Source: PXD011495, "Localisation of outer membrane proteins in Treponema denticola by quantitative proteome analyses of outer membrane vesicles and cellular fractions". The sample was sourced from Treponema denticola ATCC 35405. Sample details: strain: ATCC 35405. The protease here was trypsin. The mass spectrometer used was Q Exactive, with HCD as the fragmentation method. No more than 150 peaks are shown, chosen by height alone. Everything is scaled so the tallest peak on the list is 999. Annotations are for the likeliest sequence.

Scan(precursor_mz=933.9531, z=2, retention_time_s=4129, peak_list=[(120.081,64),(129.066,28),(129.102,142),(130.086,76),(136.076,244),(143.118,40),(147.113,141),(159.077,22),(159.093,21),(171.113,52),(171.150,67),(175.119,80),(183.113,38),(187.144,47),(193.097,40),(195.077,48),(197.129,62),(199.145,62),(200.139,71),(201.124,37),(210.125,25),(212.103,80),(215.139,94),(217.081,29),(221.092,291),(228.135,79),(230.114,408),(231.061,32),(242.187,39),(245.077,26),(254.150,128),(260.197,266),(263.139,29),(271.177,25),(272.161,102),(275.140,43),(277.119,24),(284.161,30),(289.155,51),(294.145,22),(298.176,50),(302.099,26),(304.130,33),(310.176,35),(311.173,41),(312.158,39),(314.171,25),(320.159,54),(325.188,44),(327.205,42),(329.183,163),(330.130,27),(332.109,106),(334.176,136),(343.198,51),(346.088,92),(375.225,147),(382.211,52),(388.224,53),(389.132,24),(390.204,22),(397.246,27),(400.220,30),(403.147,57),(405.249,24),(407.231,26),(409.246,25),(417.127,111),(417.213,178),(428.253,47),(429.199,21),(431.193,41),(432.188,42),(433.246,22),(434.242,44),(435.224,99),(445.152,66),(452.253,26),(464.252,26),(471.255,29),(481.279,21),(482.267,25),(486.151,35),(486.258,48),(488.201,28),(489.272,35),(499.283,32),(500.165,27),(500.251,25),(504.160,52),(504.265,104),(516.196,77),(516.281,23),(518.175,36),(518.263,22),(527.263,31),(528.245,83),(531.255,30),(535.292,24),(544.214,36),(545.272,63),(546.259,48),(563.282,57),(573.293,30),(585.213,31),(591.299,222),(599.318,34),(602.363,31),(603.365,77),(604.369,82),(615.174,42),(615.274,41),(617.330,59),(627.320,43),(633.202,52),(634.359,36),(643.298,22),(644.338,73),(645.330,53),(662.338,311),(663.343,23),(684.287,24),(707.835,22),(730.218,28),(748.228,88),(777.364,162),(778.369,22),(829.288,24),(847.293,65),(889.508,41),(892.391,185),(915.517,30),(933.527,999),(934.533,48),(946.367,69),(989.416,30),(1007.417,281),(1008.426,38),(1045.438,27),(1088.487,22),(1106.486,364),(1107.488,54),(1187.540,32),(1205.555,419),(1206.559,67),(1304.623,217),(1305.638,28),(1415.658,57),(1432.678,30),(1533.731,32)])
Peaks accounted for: 147.113 = y1+ +K, 260.197 = y2+ +L, 375.225 = y3+ +D, 504.265 = y4+ +E, 591.299 = y5+ +S, 777.364 = y7+ +DA, 892.391 = y8+ +D, 1007.417 = y9+ +D, 1106.486 = y10+ +V, 1304.623 = y12+ +VV, 1432.678 = y13+ +Q, 1533.731 = y14+ +T, 221.092 = b2+ +YG, 334.176 = b3+ +L, 435.224 = b4+ +T, 563.282 = b5+ +Q, 129.102 = y1-H2O+, 130.086 = y1-NH3+, 242.187 = y2-H2O+, 486.258 = y4-H2O+, 573.293 = y5-H2O+, 989.416 = y9-H2O+, 1415.658 = y13-NH3+, 707.835 = y13-H2O++, 417.213 = b4-H2O+, 545.272 = b5-H2O+, 546.259 = b5-NH3+, 644.338 = b6-H2O+, 645.330 = b6-NH3+, 193.097 = a2+, 407.231 = a4+, 535.292 = a5+, 143.118 = int(GL-CO), 159.077 = int(AS), 171.113 = int(GL), 171.150 = int(VV-CO), 187.144 = int(LT-CO), 197.129 = int(LT-H2O), 199.145 = int(VV), 200.139 = int(QV-CO), 212.103 = int(TQ-H2O), 215.139 = int(LT), 217.081 = int(SE), 228.135 = int(QV), 230.114 = int(TQ), 231.061 = int(DD), 245.077 = int(ED), 254.150 = int(GLT-H2O), 272.161 = int(GLT), 302.099 = int(DDA), 311.173 = int(TQV-H2O), 314.171 = int(VVD), 325.188 = int(LTQ-H2O), 327.205 = int(QVV), 329.183 = int(TQV), 330.130 = int(VDD), 332.109 = int(SED), 343.198 = int(LTQ), 346.088 = int(DDD), 389.132 = int(DDAS), 400.220 = int(GLTQ), 403.147 = int(DASE), 417.127 = int(DDDA), 428.253 = int(TQVV), 429.199 = int(VVDD), 136.076 = Imm-Y, 778.369 = y7+ M+1, 1008.426 = y9+ M+1, 1107.488 = y10+ M+1, 1305.638 = y12+ M+1
Proposed peptide: YGLTQVVVDDDASEDLK [very strong, 99%]
Elemental formula: C80H127N19O32; Intensity explained: 57%; Backbone bonds with an ion: 13 of 16; Species: Treponema denticola